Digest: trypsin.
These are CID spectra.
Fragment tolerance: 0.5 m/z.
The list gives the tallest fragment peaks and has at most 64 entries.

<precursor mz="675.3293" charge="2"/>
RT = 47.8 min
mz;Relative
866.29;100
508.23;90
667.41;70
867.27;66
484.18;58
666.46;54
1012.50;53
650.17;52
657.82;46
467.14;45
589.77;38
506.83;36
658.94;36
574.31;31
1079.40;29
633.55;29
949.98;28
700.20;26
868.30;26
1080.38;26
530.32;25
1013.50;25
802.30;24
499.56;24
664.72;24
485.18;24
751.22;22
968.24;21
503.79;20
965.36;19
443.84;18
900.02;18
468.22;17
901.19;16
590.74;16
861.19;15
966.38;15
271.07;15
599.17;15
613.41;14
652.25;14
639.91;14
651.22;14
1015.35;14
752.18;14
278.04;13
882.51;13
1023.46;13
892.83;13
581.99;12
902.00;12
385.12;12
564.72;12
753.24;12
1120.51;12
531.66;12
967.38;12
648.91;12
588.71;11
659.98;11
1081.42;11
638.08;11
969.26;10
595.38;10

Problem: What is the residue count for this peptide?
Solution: It contains 13 residues.

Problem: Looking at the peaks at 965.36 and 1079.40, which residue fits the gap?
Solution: gap=114.04; residue=asparagine (N); residue mass=114.04

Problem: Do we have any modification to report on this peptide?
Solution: No, none.

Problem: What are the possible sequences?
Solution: GNVNVDTPFGAMK (near certain, 99%)

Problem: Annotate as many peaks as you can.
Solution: 278.04 is y2; 650.17 is y6; 751.22 is y7; 866.29 is y8; 965.36 is y9; 1079.40 is y10; 589.77 is y11^2; 271.07 is b3; 385.12 is b4; 484.18 is b5; 599.17 is b6; 700.20 is b7; 467.14 is b5-17; 666.46 is parent-18^2; 468.22 is b5-17+i; 485.18 is b5+i; 651.22 is y6+i; 752.18 is y7+i; 867.27 is y8+i; 966.38 is y9+i

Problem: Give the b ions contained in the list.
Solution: b3, b4, b5, b6 and b7.